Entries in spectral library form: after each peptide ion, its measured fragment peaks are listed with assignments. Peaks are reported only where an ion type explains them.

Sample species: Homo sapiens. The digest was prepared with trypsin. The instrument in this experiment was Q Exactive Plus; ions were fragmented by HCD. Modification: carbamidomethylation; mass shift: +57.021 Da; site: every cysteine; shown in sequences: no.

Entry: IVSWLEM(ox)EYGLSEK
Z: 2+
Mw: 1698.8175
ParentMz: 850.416
mz_values: [129.102, 130.086, 136.076, 143.118, 147.113, 159.092, 171.113, 183.113, 185.165, 187.108, 201.123, 213.160, 215.139, 243.135, 246.124, 258.144, 274.118, 282.180, 300.194, 363.187, 387.201, 468.261, 476.271, 533.293, 696.355, 825.402, 972.432, 1037.477, 1083.468, 1101.474, 1150.563, 1214.560, 1337.643, 1423.673, 1487.671]
intensity_values: [37, 15, 29, 8, 28, 51, 7, 7, 100, 8, 8, 57, 10, 8, 38, 8, 61, 12, 18, 40, 18, 14, 12, 37, 26, 16, 15, 33, 7, 35, 31, 30, 7, 20, 14]
assignment: ["y1-H2O", "y1-NH3", "imm Y", "GL-CO internal", "y1", "imm W", "GL internal", "LS-H2O internal", "a2", "VS internal", "LS internal", "b2", "LE-CO internal", "LE internal", "SW-CO internal", "y2-H2O", "SW internal", "b3-H2O", "b3", "y3", "SWL internal", "b4-H2O", "y4", "y5", "y6", "y7", "y8", "y9-CH4SO", "y9-H2O", "y9", "y10-CH4SO", "y10", "b11", "y12-CH4SO", "y12"]
Reliability: 0.99

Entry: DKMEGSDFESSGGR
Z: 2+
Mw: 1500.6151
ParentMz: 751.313
mz_values: [102.055, 120.081, 175.119, 226.119, 227.102, 244.128, 357.158, 375.168, 463.226, 739.337, 854.364, 941.392, 998.414, 1109.435, 1127.457, 1258.501]
intensity_values: [34, 100, 87, 90, 32, 65, 27, 45, 36, 57, 40, 26, 91, 22, 89, 80]
assignment: ["imm E", "imm F", "y1", "b2-H2O", "b2-NH3", "b2", "b3-H2O", "b3", "y5", "y7", "y8", "y9", "y10", "y11-H2O", "y11", "y12"]
Reliability: 0.99

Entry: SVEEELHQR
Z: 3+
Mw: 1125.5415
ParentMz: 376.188
mz_values: [102.055, 110.071, 112.087, 158.092, 159.113, 175.119, 187.108, 201.124, 220.622, 223.156, 229.118, 231.097, 241.082, 251.150, 259.092, 266.124, 277.163, 286.150, 303.177, 332.679, 370.125, 388.133, 397.201, 423.209, 440.236, 461.721, 470.727, 553.320, 664.354, 682.362, 811.406]
intensity_values: [19, 38, 5, 4, 100, 33, 9, 4, 18, 4, 2, 12, 16, 5, 6, 2, 6, 6, 26, 7, 5, 3, 8, 5, 36, 15, 3, 16, 2, 19, 6]
assignment: ["imm E", "imm H", "imm R-NH3", "y1-NH3", "a2", "y1", "b2", "VE-CO internal", "y3²⁺", "LH-CO internal", "VE internal", "EE-CO internal", "EE-H2O internal", "LH internal", "EE internal", "HQ internal", "y4²⁺", "y2-NH3", "y2", "y5-H2O²⁺", "EEE-H2O internal", "EEE internal", "y6-H2O²⁺", "y3-NH3", "y3", "y7-H2O²⁺", "y7²⁺", "y4", "y5-H2O", "y5", "y6"]
Reliability: 0.99

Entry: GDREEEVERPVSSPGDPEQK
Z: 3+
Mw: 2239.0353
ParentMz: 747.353
mz_values: [101.071, 129.102, 130.086, 147.113, 199.107, 227.101, 257.160, 258.144, 270.109, 275.171, 355.161, 483.257, 484.240, 501.266, 550.753, 716.286, 735.838, 741.677, 784.370, 812.871, 815.353, 861.384, 870.395, 944.399, 983.442, 1047.465]
intensity_values: [6, 14, 7, 14, 2, 6, 8, 14, 5, 10, 7, 2, 3, 45, 4, 4, 5, 3, 6, 2, 2, 4, 100, 3, 15, 3]
assignment: ["imm Q", "y1-H2O", "y1-NH3", "y1", "PE-CO internal", "PE internal", "y2-H2O", "y2-NH3", "PGD internal", "y2", "PEQ internal", "y4-H2O", "y4-NH3", "y4", "b9²⁺", "b6", "b13²⁺", "precursor-NH3³⁺", "b14²⁺", "b15²⁺", "b7", "b16-H2O²⁺", "b16²⁺", "b8", "b18²⁺", "b19²⁺"]
Reliability: 0.99

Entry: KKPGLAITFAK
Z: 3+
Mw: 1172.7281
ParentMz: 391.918
mz_values: [120.081, 129.102, 130.086, 147.113, 155.081, 183.113, 197.129, 200.139, 201.123, 215.138, 218.150, 221.128, 240.170, 249.123, 268.165, 339.203, 365.218, 466.266, 579.352, 595.393, 650.389]
intensity_values: [100, 33, 19, 29, 3, 3, 3, 2, 3, 3, 11, 4, 9, 4, 4, 3, 6, 15, 6, 3, 3]
assignment: ["imm F", "b2²⁺", "y1-NH3", "y1", "PG internal", "y3²⁺", "IT-H2O internal", "y2-H2O", "y2-NH3", "IT internal", "y2", "TF-CO internal", "b2-NH3", "TF internal", "PGL internal", "PGLA internal", "y3", "y4", "y5", "b6", "y6"]
Reliability: 0.99